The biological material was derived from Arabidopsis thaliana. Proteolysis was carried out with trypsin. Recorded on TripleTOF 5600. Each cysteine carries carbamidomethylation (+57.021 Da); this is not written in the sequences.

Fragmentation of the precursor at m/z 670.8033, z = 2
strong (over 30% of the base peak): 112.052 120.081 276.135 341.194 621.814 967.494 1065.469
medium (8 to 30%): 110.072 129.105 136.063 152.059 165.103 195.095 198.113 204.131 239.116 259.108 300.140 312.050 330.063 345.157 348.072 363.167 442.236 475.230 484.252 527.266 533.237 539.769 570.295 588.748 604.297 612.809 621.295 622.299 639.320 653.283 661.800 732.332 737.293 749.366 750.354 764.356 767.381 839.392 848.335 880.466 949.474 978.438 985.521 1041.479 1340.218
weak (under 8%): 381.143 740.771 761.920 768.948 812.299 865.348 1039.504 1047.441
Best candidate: FQSLQS[+79.9663]QTHGK 0.98
Modified residues: phosphorylation on S6
Elemental formula: C54H86N17O21P
Calculated mass: 1339.5922 Da
Error: -0.1 ppm
Matched intensity: 57%
Cleavages seen: 8 of 10
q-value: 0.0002
Neutral mass: 1339.592 Da
Residues the ladder does not order: F1-Q2, G10-K11
Fragment annotation:
H immonium 110.072
F immonium 120.081
y(2) 204.131
b(2)-NH3 259.108
b(2) 276.135
y(3) 341.194
b(3)-H2O 345.157
b(3) 363.167
y(4) 442.236
y(9)-H3PO4++ 484.252
y(9)++ 533.237
y(5) 570.295
b(10)-H2O++ 588.748
b(5) 604.297
prec-H3PO4++ 621.814
y(6)-H3PO4 639.320
prec-H2O++ 661.800
y(6) 737.293
y(7)-H3PO4 767.381
y(7)-NH3 848.335
y(7) 865.348
y(8)-H3PO4 880.466
y(9)-H3PO4 967.494
y(8) 978.438
b(9)-H3PO4 1039.504
y(9)-H2O 1047.441
y(9) 1065.469